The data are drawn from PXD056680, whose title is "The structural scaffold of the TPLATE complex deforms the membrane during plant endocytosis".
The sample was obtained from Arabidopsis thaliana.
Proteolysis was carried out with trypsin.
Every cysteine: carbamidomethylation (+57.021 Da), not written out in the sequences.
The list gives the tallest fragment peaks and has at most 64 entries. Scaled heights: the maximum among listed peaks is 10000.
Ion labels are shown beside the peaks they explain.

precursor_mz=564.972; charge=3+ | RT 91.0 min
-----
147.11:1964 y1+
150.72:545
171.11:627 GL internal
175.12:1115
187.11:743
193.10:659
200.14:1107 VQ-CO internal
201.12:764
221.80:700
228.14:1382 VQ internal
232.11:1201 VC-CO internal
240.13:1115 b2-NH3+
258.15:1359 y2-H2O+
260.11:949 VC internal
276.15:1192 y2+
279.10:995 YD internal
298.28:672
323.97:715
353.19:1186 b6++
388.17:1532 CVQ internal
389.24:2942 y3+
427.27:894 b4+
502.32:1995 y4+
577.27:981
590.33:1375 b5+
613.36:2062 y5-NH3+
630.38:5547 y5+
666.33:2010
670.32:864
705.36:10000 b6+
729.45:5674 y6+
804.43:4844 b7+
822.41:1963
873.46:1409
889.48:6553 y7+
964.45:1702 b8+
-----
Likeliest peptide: KQGLYDVCVQILEK - 99%
Modifications: only the fixed ones
Molecular formula: C75H125N19O23S
Explained intensity: 82%
Cleavages seen: 10 of 13
Precursor neutral mass: 1691.894 Da